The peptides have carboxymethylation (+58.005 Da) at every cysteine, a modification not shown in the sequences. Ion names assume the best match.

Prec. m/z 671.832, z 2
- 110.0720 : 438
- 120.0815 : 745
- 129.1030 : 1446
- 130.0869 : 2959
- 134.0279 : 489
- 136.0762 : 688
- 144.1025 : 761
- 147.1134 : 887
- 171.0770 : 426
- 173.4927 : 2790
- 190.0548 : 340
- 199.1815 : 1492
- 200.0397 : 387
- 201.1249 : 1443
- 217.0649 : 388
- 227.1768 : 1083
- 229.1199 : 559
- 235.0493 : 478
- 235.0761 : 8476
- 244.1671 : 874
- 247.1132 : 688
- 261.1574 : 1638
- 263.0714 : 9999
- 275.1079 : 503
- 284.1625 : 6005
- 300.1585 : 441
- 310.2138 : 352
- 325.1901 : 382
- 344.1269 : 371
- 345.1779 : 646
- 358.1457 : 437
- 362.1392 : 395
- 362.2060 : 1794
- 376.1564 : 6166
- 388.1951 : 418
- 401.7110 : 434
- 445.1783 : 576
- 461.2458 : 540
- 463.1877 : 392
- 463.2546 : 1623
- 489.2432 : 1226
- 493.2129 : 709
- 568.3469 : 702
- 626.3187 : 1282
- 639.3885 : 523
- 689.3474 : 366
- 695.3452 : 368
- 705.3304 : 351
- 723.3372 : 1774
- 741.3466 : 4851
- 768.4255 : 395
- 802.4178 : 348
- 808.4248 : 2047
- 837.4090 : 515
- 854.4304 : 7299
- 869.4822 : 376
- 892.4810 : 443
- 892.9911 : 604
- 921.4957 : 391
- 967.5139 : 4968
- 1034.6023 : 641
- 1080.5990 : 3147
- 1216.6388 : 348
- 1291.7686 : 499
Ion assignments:
- y1 +K, 147.1134
- y2 +N, 261.1574
- y3 +T, 362.2060
- y4 +T, 463.2546
- y5 +Y, 626.3187
- y6 +S(fo), 741.3466
- y7 +I, 854.4304
- y8 +L, 967.5139
- y9 +L, 1080.5990
- b2 +TC, 263.0714
- b3 +L, 376.1564
- b4 +L, 489.2432
- y1-H2O, 129.1030
- y1-NH3, 130.0869
- y3-NH3, 345.1779
- y6-H2O, 723.3372
- y7-NH3, 837.4090
- b3-H2O, 358.1457
- a2, 235.0761
- a4, 461.2458
- int(LL-CO), 199.1815
- int(IS(fo)-CO), 201.1249
- int(LL), 227.1768
- int(IS(fo)), 229.1199
- int(CL-CO), 247.1132
- int(CL), 275.1079
- int(CLL), 388.1951
- imm Y, 136.0762
Candidate sequences: {"TCLLIS(fo)YTTNK": "90%"}
Modifications: formylation on S6; Chemical formula: C58H95N13O21S; Theoretical neutral mass: 1341.6486 Da; Intensity explained: 72%; Cleavages seen: 9 of 10; Protein's organism: Homo sapiens; Neutral mass: 1341.649 Da

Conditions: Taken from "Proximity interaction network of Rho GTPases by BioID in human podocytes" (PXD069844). Sample organism: Homo sapiens. Conditions of this sample: material: immortalized podocytes, streptavidin pulldown; treatment: BioID bait Cdc42; genotype: wild type. Digestion protease: trypsin. The instrument was Orbitrap Fusion.